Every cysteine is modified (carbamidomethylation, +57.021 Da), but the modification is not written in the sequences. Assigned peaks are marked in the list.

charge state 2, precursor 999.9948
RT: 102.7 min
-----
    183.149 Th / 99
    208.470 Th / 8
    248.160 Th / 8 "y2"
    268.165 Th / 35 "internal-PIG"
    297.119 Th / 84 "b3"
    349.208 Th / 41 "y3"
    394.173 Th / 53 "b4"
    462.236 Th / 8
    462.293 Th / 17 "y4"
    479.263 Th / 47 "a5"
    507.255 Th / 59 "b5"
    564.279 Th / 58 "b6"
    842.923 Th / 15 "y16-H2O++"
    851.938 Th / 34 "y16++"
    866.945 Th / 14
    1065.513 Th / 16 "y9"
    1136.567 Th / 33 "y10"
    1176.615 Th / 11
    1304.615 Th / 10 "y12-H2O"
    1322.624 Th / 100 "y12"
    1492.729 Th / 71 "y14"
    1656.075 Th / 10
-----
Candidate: [Gln->pyro-Glu]-QGQPIGLGEASNDTWITTK
Reliability: 99%
Competing matches: none
Chemical formula: C87H135N23O31 | Explained intensity: 82% | Bonds covered: 10 of 18 | Organism: Escherichia coli | Observed mass: 1997.975 Da

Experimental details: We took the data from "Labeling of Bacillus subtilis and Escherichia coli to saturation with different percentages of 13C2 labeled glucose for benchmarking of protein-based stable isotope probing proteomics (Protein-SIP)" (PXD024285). Species listed for the study: Escherichia coli and Bacillus subtilis subsp. subtilis 6051-HGW. Experimental condition: strain: K12; material: cells; medium: M9 minimal medium with glucose; treatment: glucose-2-13C labeling; dose: 0% 13C2 glucose (natural abundance). Proteins were proteolysed with trypsin. Instrument and fragmentation method: Q Exactive Plus, HCD.